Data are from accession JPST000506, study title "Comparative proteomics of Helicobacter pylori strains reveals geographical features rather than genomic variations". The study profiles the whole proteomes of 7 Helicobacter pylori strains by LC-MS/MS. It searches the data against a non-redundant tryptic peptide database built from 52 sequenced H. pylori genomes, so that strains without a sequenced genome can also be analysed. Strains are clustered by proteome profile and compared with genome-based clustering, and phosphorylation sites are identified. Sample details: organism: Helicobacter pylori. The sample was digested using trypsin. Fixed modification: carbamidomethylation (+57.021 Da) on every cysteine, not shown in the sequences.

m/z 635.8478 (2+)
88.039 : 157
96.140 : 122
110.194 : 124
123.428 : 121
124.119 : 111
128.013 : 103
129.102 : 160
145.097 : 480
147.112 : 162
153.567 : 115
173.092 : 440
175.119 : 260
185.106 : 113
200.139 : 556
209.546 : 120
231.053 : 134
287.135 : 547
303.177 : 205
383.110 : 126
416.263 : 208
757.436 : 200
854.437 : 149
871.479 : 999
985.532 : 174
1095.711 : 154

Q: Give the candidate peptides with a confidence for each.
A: {"TANINNQVIQR": "99%"}

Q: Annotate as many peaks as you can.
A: 145.097 is a2, 173.092 is b2, 175.119 is y1, 287.135 is b3, 303.177 is y2, 416.263 is y3, 757.436 is y6, 854.437 is y7-NH3, 871.479 is y7

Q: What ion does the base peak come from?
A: The ion at m/z 871.479 is y7, corresponding to the last 7 residues (NNQVIQR), charge 1+.

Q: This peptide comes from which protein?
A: Adenylosuccinate lyase (HG562_05395, A0AAE7P4Q4, Helicobacter pylori), residues 206 to 216 (shared; other genes: 8).

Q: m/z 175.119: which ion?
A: mz=175.119; ion=y1; description=the last residue (R), charge 1+

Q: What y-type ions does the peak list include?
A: y1, y2, y3, y6 and y7.